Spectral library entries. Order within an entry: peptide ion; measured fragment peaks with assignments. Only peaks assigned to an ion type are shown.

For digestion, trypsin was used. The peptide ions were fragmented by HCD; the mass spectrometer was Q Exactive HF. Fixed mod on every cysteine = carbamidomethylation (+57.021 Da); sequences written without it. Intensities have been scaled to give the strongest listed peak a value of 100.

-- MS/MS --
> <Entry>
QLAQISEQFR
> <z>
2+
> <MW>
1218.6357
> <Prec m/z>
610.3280
m/z           интенсивность отнесение
101.071       26            a1
102.055       13            E immonium
112.087       6             R-NH3 immonium
120.081       25            F immonium
158.093       10            y1-NH3
173.129       10            int(IS-CO)
175.119       46            y1
189.087       10            int(SE-CO)
200.103       36            int(AQ)
201.124       8             int(IS)
214.155       66            a2
217.082       5             int(SE)
224.139       30            b2-H2O
225.124       10            b2-NH3
242.150       26            b2
295.177       12            b3-H2O
296.161       24            b3-NH3
305.161       5             y2-NH3
313.187       39            b3
322.187       9             y2
423.235       12            b4-H2O
424.219       12            b4-NH3
445.230       8             y7-H2O 2+
450.246       19            y3
579.289       15            y4
601.320       49            precursor-H2O 2+
666.321       100           y5
779.405       64            y6
890.436       14            y7-NH3
907.463       37            y7
978.500       91            y8
1091.585      7             y9
Reliability: very strong

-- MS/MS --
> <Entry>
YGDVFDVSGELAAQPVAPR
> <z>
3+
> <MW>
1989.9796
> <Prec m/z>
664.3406
m/z           интенсивность отнесение
101.072       20            Q immonium
102.056       18            E immonium
120.081       64            F immonium
136.076       53            Y immonium
158.093       9             y1-NH3
175.119       55            y1
255.146       15            y2-NH3
270.169       16            y5 2+
272.172       16            y2
274.104       8             int(SGE)
336.119       17            b3
343.209       14            y3
442.278       10            y4
539.330       100           y5
667.389       15            y6
738.426       21            y7
809.464       17            y8
1069.446      9             b10
Reliability: very strong

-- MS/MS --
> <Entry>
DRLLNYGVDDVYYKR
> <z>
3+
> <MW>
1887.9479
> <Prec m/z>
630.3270
m/z           интенсивность отнесение
129.103       42            int(GV-CO)
136.076       100           Y immonium
157.097       7             int(GV)
175.119       38            y1
255.109       5             b2-NH3
272.124       4             int(GVD)
272.135       4             b2
303.214       7             y2
315.174       12            y4 2+
330.130       6             int(VDD)
364.708       9             y5 2+
385.220       4             b3
388.209       4             b6 2+
416.720       6             b7 2+
422.222       7             y6 2+
466.277       22            y3
479.736       7             y7 2+
498.304       12            b4
612.346       49            b5
728.409       22            y5
747.415       9             a6
775.410       9             b6
804.436       5             a7
815.404       7             b7-NH3
832.431       53            b7
843.436       22            y6
903.504       8             a8
931.499       7             b8
940.452       4             y7-H2O
958.462       42            y7
1046.525      7             b9
1057.531      6             y8
1114.552      11            y9
1161.553      20            b10
Reliability: very strong

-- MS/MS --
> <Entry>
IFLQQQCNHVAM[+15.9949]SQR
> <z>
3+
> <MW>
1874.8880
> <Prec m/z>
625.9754
m/z           интенсивность отнесение
101.071       12            Q immonium
110.072       10            H immonium
120.081       64            F immonium
175.119       16            y1
233.165       100           a2
242.150       16            int(LQ)
257.124       9             int(QQ)
261.160       57            b2
374.244       4             b3
390.210       11            y3
473.247       6             y4-CH4SO
537.245       5             y4
544.284       21            y5-CH4SO
559.745       5             y9 2+
608.282       22            y5
614.769       8             y10-H2O 2+
615.262       7             y10-NH3 2+
623.775       4             y10 2+
643.352       9             y6-CH4SO
655.805       4             y11-CH4SO 2+
678.799       12            y11-H2O 2+
679.292       16            y11-NH3 2+
687.804       9             y11 2+
707.350       10            y6
719.835       4             y12-CH4SO 2+
742.828       11            y12-H2O 2+
743.320       24            y12-NH3 2+
751.833       8             y12 2+
776.375       16            y13-CH4SO 2+
780.411       5             y7-CH4SO
799.862       4             y13-NH3 2+
808.375       18            y13 2+
844.410       6             y7
849.909       4             y14-CH4SO 2+
881.909       8             y14 2+
894.453       4             y8-CH4SO
958.452       4             y8
1054.484      5             y9-CH4SO
1118.482      6             y9
Reliability: very strong

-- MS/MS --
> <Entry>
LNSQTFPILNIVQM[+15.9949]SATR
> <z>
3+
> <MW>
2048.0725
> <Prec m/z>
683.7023
m/z           интенсивность отнесение
120.081       100           F immonium
175.119       62            y1
200.140       41            a2
211.108       18            b2-NH3
228.135       77            b2
434.236       26            y4
438.271       28            int(PILN)
517.274       18            y5-CH4SO
551.356       16            int(PILNI)
581.272       34            y5
645.331       54            y6-CH4SO
673.332       19            b6-H2O
691.343       27            b6
709.330       89            y6
744.400       64            y13-H2O 2+
808.398       85            y7
901.478       17            b8
971.528       27            y9-CH4SO
1035.526      23            y9
Reliability: very strong